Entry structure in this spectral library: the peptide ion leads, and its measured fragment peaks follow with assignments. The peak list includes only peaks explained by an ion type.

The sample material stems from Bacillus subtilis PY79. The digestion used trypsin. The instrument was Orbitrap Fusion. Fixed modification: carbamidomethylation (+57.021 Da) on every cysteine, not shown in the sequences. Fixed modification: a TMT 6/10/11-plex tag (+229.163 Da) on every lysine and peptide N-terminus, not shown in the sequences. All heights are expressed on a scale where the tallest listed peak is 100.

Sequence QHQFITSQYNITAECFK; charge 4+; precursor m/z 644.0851
- 101.071: 8.4 immonium Q
- 110.072: 23.6 immonium H
- 120.081: 20.2 immonium F
- 133.043: 6.5 immonium C(cam)
- 136.076: 33.8 immonium Y
- 145.097: 6.0 internal TA-CO
- 173.093: 8.3 internal TA
- 216.099: 5.9 internal SQ
- 230.171: 56.0 tag ion
- 278.115: 6.4 internal YN
- 358.230: 9.5 b1
- 376.277: 76.2 y1
- 495.290: 24.9 b2
- 523.346: 58.4 y2
- 536.298: 4.9 b7²⁺
- 623.350: 74.9 b3
- 683.378: 51.5 y3
- 742.423: 20.3 a4
- 770.418: 100.0 b4
- 794.410: 10.2 y4-H2O
- 812.420: 29.8 y4
- 855.502: 21.6 a5
- 883.463: 25.1 y5
- 883.494: 59.3 b5
- 966.535: 40.0 b6-H2O
- 984.515: 21.0 y6
- 984.550: 30.5 b6
- 1053.571: 29.8 b7-H2O
- 1181.624: 53.8 b8-H2O
- 1199.640: 50.2 b8
- 1362.705: 25.9 b9
- 1476.749: 20.4 b10
Confidence: 99%

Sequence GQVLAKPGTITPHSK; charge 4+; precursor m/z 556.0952
- 110.071: 19.7 immonium H
- 207.124: 4.1 internal PH-CO
- 230.171: 25.8 tag ion
- 235.119: 11.2 internal PH
- 238.119: 3.6 internal PGT-H2O
- 256.130: 5.5 internal PGT
- 376.277: 14.7 y1
- 415.251: 12.1 b2
- 429.303: 5.5 internal AK
- 445.298: 5.1 y2-H2O
- 463.309: 59.0 y2
- 486.325: 3.9 a3
- 514.317: 16.4 b3
- 542.388: 3.2 internal LAK
- 582.358: 13.6 y3-H2O
- 600.369: 44.8 y3
- 627.405: 13.4 b4
- 679.412: 7.3 y4-H2O
- 697.422: 32.6 y4
- 698.446: 13.9 b5
- 1027.707: 14.1 a6
- 1055.701: 100.0 b6
- 1209.776: 15.5 b8
- 1282.829: 25.4 a9
- 1292.814: 15.9 b9-H2O
- 1310.824: 54.3 b9
- 1405.897: 3.8 b10-H2O
- 1423.909: 24.5 b10
- 1496.962: 8.6 a11
- 1506.945: 13.3 b11-H2O
- 1524.956: 23.8 b11
Confidence: 99%

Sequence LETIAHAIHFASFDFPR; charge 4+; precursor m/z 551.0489
- 110.072: 56.8 immonium H
- 120.081: 68.7 immonium F
- 175.119: 11.8 y1
- 230.171: 100.0 tag ion
- 255.146: 13.3 y2-NH3
- 272.173: 9.0 y2
- 322.188: 6.4 internal IAH
- 343.255: 12.0 b1
- 419.242: 32.4 y3
- 472.299: 12.6 b2
- 534.269: 11.7 y4
- 555.337: 6.0 b3-H2O
- 573.347: 29.1 b3
- 681.340: 11.4 y5
- 686.431: 15.2 b4
- 757.469: 40.9 b5
- 768.370: 33.4 y6
- 839.407: 18.0 y7
- 866.530: 11.3 a6
- 894.531: 66.3 b6
- 965.565: 79.2 b7
- 986.474: 8.4 y8
- 1078.649: 35.6 b8
- 1123.541: 6.8 y9
- 1187.714: 16.3 a9
- 1215.712: 15.0 b9
Confidence: 99%